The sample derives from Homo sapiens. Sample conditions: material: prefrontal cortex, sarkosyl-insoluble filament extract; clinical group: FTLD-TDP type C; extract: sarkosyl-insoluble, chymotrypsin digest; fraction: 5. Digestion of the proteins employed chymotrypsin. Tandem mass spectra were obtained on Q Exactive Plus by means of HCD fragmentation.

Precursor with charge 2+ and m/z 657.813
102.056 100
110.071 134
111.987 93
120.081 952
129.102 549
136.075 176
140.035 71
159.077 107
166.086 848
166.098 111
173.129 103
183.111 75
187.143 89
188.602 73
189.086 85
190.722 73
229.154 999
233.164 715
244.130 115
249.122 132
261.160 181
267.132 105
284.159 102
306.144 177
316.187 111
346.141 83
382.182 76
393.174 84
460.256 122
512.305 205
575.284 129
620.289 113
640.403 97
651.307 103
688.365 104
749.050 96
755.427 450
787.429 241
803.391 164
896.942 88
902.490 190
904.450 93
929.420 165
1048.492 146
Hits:
1. KTVMDIDTSGTF | confident
Share of listed intensity explained: 34%; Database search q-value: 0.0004; Source protein: Peroxisomal 2,4-dienoyl-CoA reductase [(3E)-enoyl-CoA-producing] (DECR2, Q9NUI1); Protein positions: 131-142; Protein's organism: Homo sapiens; Measured neutral mass: 1313.611 Da
Fragment assignments:
102.056 100 n/a
110.071 134 n/a
111.987 93 n/a
120.081 952 immonium F
129.102 549 n/a
136.075 176 n/a
140.035 71 n/a
159.077 107 n/a
166.086 848 y1
166.098 111 n/a
173.129 103 n/a
183.111 75 n/a
187.143 89 n/a
188.602 73 n/a
189.086 85 n/a
190.722 73 n/a
229.154 999 n/a
233.164 715 n/a
244.130 115 n/a
249.122 132 y2-H2O
261.160 181 n/a
267.132 105 y2
284.159 102 n/a
306.144 177 y3-H2O
316.187 111 n/a
346.141 83 VMD internal
382.182 76 n/a
393.174 84 y4-H2O
460.256 122 b4
512.305 205 n/a
575.284 129 b5
620.289 113 n/a
640.403 97 n/a
651.307 103 n/a
688.365 104 b6
749.050 96 n/a
755.427 450 n/a
787.429 241 n/a
803.391 164 b7
896.942 88 n/a
902.490 190 n/a
904.450 93 n/a
929.420 165 n/a
1048.492 146 b10